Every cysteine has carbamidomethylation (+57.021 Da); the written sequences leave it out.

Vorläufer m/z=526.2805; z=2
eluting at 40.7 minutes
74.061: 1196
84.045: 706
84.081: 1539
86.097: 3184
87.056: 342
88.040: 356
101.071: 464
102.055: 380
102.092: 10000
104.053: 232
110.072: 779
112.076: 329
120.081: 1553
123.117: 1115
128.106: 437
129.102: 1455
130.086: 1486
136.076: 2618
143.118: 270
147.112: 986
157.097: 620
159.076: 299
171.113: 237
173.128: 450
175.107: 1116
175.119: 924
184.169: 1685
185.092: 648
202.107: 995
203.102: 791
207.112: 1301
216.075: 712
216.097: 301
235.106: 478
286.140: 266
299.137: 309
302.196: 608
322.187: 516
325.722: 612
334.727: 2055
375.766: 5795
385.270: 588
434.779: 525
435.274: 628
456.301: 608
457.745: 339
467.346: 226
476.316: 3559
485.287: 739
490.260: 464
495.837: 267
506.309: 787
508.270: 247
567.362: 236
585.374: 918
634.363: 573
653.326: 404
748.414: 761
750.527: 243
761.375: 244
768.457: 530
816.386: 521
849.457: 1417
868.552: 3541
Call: TTTNQALFR
Estimated confidence: 99%
Modified residues: none; Mass error: +0.6 ppm; Backbone bonds with an ion: 7 of 8; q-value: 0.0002; Precursor neutral mass: 1050.546 Da; Stretches of unproven order: none
Marked peaks:
74.061: a1
84.045: immonium Q-NH3
86.097: immonium L/I
87.056: immonium N
101.071: immonium Q
120.081: immonium F
175.107: a2
175.119: y1
185.092: b2-H2O
203.102: b2
286.140: b3-H2O
322.187: y2
435.274: y3
506.309: y4
634.363: y5
748.414: y6
849.457: y7

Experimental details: Peptides were generated by digestion with trypsin. Fragment spectra were generated by HCD and measured on Q Exactive HF-X.